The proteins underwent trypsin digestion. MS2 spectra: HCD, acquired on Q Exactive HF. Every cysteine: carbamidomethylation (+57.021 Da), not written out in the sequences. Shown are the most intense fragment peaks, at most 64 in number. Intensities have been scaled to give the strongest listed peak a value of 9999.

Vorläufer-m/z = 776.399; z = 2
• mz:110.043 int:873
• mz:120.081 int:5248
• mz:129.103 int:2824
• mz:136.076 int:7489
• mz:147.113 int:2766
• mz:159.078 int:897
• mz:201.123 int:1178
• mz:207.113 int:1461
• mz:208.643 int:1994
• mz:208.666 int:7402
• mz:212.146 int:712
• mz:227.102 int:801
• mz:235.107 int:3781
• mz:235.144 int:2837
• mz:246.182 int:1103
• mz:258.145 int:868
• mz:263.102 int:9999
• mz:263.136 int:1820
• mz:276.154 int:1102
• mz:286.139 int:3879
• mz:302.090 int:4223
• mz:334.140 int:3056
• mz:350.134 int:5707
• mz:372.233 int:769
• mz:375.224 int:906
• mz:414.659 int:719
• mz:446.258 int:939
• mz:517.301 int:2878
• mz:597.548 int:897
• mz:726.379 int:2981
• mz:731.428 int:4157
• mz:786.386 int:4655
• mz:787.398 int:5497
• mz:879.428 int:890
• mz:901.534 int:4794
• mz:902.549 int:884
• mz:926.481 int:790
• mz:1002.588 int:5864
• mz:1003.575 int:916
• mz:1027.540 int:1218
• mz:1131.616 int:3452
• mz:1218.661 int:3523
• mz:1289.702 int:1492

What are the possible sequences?
  FDASETGITIAAEVK	99%

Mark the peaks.
120.08  Imm-F
129.10  y1-H2O
147.11  y1
159.08  int AS
235.11  a2
246.18  y2
263.10  b2
334.14  b3
375.22  y3
446.26  y4
517.30  y5
731.43  y7
901.53  y9
1002.59  y10
1131.62  y11
1218.66  y12
1289.70  y13